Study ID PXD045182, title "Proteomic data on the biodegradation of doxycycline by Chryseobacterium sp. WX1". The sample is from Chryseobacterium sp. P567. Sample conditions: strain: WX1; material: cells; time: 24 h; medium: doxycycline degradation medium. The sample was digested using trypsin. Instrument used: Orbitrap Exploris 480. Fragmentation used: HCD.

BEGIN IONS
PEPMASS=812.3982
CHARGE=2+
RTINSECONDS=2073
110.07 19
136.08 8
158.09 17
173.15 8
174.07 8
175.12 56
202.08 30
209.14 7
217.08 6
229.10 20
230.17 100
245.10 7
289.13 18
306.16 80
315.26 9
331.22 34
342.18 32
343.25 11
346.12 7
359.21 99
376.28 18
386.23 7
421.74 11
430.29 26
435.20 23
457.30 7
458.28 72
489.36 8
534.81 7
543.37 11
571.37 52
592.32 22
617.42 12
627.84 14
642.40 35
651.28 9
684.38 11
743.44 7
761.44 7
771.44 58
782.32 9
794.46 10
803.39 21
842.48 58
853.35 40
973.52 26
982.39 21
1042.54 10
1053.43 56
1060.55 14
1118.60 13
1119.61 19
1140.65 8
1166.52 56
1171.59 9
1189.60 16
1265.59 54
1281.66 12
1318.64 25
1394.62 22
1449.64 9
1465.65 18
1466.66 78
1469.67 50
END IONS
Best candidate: (tmt)-EVIAQ(deam)AMSEEMR
Confidence: near certain
Modified residues: a TMT 6/10/11-plex tag on the N-terminus and deamidation on Q5; Elemental formula: C64[13C]4H115N16[15N]O24S2; Monoisotopic mass: 1622.7847 Da; Error: -1.7 ppm; Bonds covered: 11 of 11; Neutral mass: 1622.782 Da
Peak annotations: 175.12 -> y1; 306.16 -> y2; 435.20 -> y3; 651.28 -> y5; 782.32 -> y6; 853.35 -> y7; 982.39 -> y8; 1053.43 -> y9; 1166.52 -> y10; 1265.59 -> y11; 359.21 -> b1; 458.28 -> b2; 571.37 -> b3; 642.40 -> b4; 771.44 -> b5; 842.48 -> b6; 973.52 -> b7; 1060.55 -> b8; 1189.60 -> b9; 1318.64 -> b10; 158.09 -> y1-NH3; 289.13 -> y2-NH3; 1042.54 -> b8-H2O; 1171.59 -> b9-H2O; 331.22 -> a1; 430.29 -> a2; 543.37 -> a3; 803.39 -> precursor-H2O++; 217.08 -> internal SE; 346.12 -> internal SEE; 230.17 -> whole tag